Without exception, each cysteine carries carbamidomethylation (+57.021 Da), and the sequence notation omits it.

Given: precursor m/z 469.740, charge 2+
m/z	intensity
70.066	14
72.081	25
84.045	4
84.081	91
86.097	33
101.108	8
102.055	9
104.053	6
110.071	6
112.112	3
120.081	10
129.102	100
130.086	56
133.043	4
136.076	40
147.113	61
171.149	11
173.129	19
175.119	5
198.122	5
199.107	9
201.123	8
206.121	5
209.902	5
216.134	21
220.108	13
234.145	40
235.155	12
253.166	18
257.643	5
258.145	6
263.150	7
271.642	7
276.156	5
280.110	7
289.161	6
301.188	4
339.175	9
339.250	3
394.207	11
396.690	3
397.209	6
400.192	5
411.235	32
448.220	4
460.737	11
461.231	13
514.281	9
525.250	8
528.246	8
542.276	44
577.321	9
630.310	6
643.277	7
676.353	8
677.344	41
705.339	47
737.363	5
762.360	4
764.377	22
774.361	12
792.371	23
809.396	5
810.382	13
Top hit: [+26.0157]-IRDMYSK [probable, 90%]
Mods: an acetaldehyde adduct on the N-terminus | Calculated mass: 937.4691 Da | Bond coverage: 6 of 6 | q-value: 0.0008 | Order taken from the database: none
Fragment annotation: K-NH3 immonium (84.081); L/I immonium (86.097); K immonium (101.108); M immonium (104.053); a1+ (112.112); y1-H2O+ (129.102); y1-NH3+ (130.086); Y immonium (136.076); y1+ (147.113); y2-H2O+ (216.134); y2+ (234.145); b4++ (271.642); b3-NH3+ (394.207); b6++ (396.690); y3+ (397.209); y6++ (400.192); b3+ (411.235); prec-H2O++ (460.737); prec-NH3++ (461.231); a4+ (514.281); b4-NH3+ (525.250); y4+ (528.246); b4+ (542.276); y5+ (643.277); a5+ (677.344); b5+ (705.339); a6+ (764.377); b6-H2O+ (774.361); b6+ (792.371)

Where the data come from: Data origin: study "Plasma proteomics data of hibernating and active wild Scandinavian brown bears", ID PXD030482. The sample was obtained from Ursus arctos arctos. The sample: material: blood plasma (EDTA); extract: 50K MWCO filter permeate. Protease for the digest: trypsin. The mass spectrometer used was Q Exactive HF, with HCD as the fragmentation method.